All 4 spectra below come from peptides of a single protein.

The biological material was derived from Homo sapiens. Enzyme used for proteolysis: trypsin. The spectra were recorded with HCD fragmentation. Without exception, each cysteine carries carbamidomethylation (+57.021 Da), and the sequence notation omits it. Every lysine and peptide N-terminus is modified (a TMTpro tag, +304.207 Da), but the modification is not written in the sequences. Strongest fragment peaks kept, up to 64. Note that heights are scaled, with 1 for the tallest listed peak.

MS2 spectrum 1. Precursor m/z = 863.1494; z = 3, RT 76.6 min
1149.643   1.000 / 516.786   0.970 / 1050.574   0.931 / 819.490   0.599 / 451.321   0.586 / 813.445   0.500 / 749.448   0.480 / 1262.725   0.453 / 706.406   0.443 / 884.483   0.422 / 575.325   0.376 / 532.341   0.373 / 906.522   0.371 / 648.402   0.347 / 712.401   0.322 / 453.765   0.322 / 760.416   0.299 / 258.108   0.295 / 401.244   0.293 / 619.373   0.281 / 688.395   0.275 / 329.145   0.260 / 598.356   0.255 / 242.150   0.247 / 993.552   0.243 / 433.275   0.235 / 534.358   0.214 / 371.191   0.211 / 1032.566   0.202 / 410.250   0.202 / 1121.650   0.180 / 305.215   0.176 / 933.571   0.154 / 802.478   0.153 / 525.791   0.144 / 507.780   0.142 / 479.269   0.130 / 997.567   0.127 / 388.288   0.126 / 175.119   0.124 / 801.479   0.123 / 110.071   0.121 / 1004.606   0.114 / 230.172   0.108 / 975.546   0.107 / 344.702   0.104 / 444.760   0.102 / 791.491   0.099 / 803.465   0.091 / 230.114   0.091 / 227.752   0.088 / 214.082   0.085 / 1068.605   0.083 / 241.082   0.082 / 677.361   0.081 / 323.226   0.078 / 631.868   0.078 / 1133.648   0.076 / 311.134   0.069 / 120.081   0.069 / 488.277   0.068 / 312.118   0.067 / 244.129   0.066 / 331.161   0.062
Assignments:
* 451.321 = y(1) +K
* 598.356 = y(2) +M(+15.99)
* 712.401 = y(3) +N
* 813.445 = y(4) +T
* 884.483 = y(5) +A
* 997.567 = y(6) +L
* 1068.605 = y(7) +A
* 433.275 = b(1) +Q
* 532.341 = b(2) +V
* 619.373 = b(3) +S
* 706.406 = b(4) +S
* 819.490 = b(5) +L
* 906.522 = b(6) +S
* 993.552 = b(7) +S
* 1050.574 = b(8) +G
* 1149.643 = b(9) +V
* 1262.725 = b(10) +I
* 534.358 = y(2)-CH4SO
* 648.402 = y(3)-CH4SO
* 749.448 = y(4)-CH4SO
* 933.571 = y(6)-CH4SO
* 1004.606 = y(7)-CH4SO
* 1133.648 = y(8)-CH4SO
* 688.395 = b(4)-H2O
* 801.479 = b(5)-H2O
* 975.546 = b(7)-H2O
* 1032.566 = b(8)-H2O
* 791.491 = a(5)
* 1121.650 = a(9)
* 230.114 = internal QE-CO
* 242.150 = internal IQ
* 244.129 = internal SGV
* 258.108 = internal QE
* 311.134 = internal QEA-H2O
* 329.145 = internal QEA
* 331.161 = internal SSGV
* 371.191 = internal IQE
* 305.215 = cleaved tag
Best match: QVSSLSSGVIQEALATNM(+15.99)K (99%)

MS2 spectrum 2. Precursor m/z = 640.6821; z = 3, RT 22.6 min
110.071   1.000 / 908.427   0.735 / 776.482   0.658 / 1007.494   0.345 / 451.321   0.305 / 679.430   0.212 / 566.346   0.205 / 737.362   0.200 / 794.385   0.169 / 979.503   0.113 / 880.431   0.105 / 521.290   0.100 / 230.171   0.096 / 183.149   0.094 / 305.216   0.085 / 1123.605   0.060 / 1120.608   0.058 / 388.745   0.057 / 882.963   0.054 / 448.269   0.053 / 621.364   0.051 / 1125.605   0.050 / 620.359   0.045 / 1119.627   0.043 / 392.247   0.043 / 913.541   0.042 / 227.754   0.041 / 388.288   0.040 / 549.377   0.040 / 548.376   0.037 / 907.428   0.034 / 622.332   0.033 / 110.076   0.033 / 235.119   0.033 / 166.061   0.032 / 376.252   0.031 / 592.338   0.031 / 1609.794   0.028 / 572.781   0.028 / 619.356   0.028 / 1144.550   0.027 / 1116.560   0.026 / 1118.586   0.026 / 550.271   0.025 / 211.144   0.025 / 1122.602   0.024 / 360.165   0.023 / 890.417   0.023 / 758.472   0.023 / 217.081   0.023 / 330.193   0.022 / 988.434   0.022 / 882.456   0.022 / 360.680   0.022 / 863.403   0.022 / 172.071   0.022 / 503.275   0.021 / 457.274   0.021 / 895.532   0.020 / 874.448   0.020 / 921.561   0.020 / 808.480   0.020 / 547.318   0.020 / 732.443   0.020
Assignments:
* 451.321 = y(1) +K
* 566.346 = y(2) +D
* 679.430 = y(3) +L
* 776.482 = y(4) +P
* 388.745 = y(4)++
* 913.541 = y(5) +H
* 457.274 = y(5)++
* 592.338 = y(8)++ +GNV
* 392.247 = b(1) +S
* 521.290 = b(2) +E
* 622.332 = b(3) +T
* 737.362 = b(4) +D
* 794.385 = b(5) +G
* 908.427 = b(6) +N
* 1007.494 = b(7) +V
* 1144.550 = b(8) +H
* 572.781 = b(8)++
* 758.472 = y(4)-H2O
* 895.532 = y(5)-H2O
* 448.269 = y(5)-H2O++
* 503.275 = b(2)-H2O
* 890.417 = b(6)-H2O
* 880.431 = a(6)
* 979.503 = a(7)
* 1116.560 = a(8)
* 172.071 = internal GN
* 183.149 = internal PL-CO
* 211.144 = internal PL
* 217.081 = internal TD
* 235.119 = internal HP
* 110.071 = imm. H
* 305.216 = cleaved tag
Best match: SETDGNVHPLDK (99%)

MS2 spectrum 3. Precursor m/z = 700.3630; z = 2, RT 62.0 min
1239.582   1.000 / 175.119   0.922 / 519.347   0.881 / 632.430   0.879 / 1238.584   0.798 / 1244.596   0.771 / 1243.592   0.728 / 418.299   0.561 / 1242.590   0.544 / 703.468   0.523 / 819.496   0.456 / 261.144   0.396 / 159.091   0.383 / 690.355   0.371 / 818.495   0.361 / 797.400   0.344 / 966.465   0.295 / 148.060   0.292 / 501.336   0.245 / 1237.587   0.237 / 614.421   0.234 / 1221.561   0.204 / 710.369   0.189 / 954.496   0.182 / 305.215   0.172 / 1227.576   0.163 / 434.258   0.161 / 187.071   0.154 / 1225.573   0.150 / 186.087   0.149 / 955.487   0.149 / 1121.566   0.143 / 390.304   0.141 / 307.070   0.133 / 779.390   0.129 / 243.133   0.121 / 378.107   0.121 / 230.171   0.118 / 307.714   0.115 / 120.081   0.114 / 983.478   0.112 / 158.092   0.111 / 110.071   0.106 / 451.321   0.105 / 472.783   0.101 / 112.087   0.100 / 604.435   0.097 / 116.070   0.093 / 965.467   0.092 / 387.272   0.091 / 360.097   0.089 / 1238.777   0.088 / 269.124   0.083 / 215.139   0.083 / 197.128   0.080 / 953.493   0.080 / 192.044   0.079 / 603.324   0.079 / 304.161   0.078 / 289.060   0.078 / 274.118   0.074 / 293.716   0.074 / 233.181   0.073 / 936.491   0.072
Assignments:
* 175.119 = y(1) +R
* 304.161 = y(2) +E
* 603.324 = y(4) +WL
* 690.355 = y(5) +S
* 966.465 = y(7) +FE
* 434.258 = b(1) +E
* 710.369 = b(3) +FE
* 797.400 = b(4) +S
* 983.478 = b(5) +W
* 158.092 = y(1)-NH3
* 779.390 = b(4)-H2O
* 965.467 = b(5)-H2O
* 955.487 = a(5)
* 112.087 = imm. R-NH3
* 120.081 = imm. F
* 159.091 = imm. W
* 305.215 = cleaved tag
Best match: EFESWLER (99%)

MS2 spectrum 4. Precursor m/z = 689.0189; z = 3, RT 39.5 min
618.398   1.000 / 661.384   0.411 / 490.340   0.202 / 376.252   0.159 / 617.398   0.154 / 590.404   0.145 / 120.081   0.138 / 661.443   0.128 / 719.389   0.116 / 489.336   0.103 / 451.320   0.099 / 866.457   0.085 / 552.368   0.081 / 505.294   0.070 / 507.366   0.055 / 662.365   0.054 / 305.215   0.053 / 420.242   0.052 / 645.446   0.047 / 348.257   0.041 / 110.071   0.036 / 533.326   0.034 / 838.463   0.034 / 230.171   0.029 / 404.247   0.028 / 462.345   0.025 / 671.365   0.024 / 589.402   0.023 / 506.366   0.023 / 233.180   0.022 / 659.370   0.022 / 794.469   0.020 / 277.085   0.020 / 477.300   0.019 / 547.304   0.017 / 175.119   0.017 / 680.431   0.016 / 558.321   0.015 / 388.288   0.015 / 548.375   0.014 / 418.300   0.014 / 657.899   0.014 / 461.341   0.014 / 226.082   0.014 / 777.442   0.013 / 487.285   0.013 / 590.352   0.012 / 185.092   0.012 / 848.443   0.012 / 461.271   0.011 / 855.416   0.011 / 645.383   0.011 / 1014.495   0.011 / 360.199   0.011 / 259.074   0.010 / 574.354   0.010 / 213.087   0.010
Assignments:
* 451.320 = y(1) +K
* 552.368 = y(2) +T
* 680.431 = y(3) +Q
* 794.469 = y(4) +N
* 420.242 = b(1) +D
* 533.326 = b(2) +I
* 662.365 = b(3) +E
* 719.389 = b(4) +G
* 866.457 = b(5) +F
* 777.442 = y(4)-NH3
* 848.443 = b(5)-H2O
* 838.463 = a(5)
* 120.081 = imm. F
* 305.215 = cleaved tag
Best match: DIEGFM(+15.99)EENQTK (99%)

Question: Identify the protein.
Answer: Microtubule-actin cross-linking factor 1, isoforms 1/2/3/4/5 (MACF1, Q9UPN3).